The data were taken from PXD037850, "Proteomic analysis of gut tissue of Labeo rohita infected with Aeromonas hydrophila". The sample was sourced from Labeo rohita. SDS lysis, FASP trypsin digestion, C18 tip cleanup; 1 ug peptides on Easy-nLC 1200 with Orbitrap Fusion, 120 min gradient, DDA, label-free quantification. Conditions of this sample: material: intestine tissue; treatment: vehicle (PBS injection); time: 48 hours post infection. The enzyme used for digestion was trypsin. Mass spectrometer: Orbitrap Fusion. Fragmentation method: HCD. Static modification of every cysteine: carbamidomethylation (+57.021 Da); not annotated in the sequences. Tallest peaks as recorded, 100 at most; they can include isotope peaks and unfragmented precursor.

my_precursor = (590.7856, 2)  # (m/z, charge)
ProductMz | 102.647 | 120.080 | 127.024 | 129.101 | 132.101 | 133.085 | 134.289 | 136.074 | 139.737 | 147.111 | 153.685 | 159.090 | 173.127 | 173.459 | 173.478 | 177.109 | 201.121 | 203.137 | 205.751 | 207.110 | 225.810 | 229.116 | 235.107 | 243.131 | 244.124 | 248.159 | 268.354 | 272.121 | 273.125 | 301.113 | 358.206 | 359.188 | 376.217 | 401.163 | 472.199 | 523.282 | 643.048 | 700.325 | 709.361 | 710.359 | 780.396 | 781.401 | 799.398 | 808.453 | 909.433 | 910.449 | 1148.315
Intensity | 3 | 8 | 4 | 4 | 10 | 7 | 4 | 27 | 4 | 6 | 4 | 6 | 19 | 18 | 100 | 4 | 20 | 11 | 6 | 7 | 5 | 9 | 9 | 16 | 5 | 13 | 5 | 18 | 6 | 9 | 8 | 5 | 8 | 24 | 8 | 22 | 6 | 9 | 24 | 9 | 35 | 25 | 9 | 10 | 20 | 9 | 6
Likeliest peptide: [+43.0058]-DLEAWFQTK
ID confidence: 0.85
Next best: another sequence or form 0.15
Modifications: carbamylation on the N-terminus; Molecular formula: C54H77N13O17; Calculated mass: 1179.5560 Da; Error: +0.5 ppm; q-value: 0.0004; Measured neutral mass: 1179.557 Da; Residues whose order the peaks leave open: D1-L2
Ions assigned:
Imm-F: 120.080
y1-H2O: 129.101
y1: 147.111
Imm-W: 159.090
a2: 244.124
y2: 248.159
b2: 272.121
b2 isotope: 273.125
y3-H2O: 358.206
y3-NH3: 359.188
y3: 376.217
b3: 401.163
b4: 472.199
y4: 523.282
y5: 709.361
y5 isotope: 710.359
y6: 780.396
y6 isotope: 781.401
y7: 909.433